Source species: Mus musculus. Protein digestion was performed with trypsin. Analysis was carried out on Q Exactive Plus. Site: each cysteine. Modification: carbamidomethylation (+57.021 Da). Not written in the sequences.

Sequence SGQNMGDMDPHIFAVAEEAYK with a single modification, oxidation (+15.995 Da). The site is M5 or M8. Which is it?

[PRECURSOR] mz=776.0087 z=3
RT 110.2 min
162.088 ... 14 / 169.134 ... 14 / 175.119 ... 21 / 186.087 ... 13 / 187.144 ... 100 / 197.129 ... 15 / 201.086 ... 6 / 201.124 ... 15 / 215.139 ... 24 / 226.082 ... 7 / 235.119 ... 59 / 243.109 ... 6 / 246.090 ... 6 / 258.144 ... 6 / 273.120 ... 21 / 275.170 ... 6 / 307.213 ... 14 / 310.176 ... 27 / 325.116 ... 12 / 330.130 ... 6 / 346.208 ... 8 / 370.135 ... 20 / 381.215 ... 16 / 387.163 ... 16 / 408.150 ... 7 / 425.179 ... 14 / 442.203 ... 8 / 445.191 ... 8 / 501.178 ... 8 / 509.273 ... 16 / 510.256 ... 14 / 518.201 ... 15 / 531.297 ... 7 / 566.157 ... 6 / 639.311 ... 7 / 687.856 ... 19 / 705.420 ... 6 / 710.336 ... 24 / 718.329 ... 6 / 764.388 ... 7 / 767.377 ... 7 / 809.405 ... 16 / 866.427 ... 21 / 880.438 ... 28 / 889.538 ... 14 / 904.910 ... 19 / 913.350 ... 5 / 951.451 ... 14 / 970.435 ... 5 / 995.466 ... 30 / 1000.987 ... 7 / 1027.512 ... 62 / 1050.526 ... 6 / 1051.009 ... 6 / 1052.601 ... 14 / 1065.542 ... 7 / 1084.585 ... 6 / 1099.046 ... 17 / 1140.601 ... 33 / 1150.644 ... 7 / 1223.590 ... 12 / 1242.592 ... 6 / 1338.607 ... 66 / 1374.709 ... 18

M8 bears the modification, and the peptide is SGQNMGDM(+15.99)DPHIFAVAEEAYK. Ion(s) b5 at 518.201 and y16++ at 904.910: match for M8, no match for M5.

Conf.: 99%
Assignments:
b3	273.120
y2	310.176
int(AEE)	330.130
b4-NH3	370.135
y3	381.215
b4	387.163
b5-NH3	501.178
y4	510.256
b5	518.201
y12++	687.856
y6	710.336
y7	809.405
y8	880.438
y16++	904.910
y17++	970.435
y9	1027.512
y10	1140.601
y12	1374.709